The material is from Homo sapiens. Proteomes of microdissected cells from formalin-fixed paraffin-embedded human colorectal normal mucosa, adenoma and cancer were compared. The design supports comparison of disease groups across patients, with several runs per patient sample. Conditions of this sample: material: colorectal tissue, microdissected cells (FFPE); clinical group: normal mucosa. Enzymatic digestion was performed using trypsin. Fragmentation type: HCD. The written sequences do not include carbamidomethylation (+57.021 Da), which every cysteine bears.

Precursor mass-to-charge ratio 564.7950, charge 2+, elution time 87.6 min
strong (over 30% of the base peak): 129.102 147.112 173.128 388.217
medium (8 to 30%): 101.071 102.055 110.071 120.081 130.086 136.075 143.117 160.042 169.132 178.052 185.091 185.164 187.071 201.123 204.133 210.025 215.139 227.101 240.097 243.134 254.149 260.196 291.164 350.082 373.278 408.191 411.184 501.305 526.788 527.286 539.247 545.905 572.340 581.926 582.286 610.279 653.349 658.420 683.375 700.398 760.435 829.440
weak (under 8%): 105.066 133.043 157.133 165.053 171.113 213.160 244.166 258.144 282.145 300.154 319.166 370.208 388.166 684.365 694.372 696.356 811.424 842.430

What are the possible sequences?
EGLEQALPSGK (high, 99%)

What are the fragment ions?
y1: 147.112
y2: 204.133
y3: 291.164
y4: 388.217
y5: 501.305
y6: 572.340
y7: 700.398
y8: 829.440
b2: 187.071
b3: 300.154
y1-H2O: 129.102
y1-NH3: 130.086
y4-H2O: 370.208
y7-NH3: 683.375
y8-H2O: 811.424
b3-H2O: 282.145
b4-H2O: 411.184
b5-H2O: 539.247
b6-H2O: 610.279
a1: 102.055
int GL-CO: 143.117
int GL: 171.113
int PS: 185.091
int LE-CO: 215.139
int LE: 243.134
Imm-Q: 101.071

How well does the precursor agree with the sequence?
The calculated value is m/z 564.7984, and the resulting error is -6.0 ppm.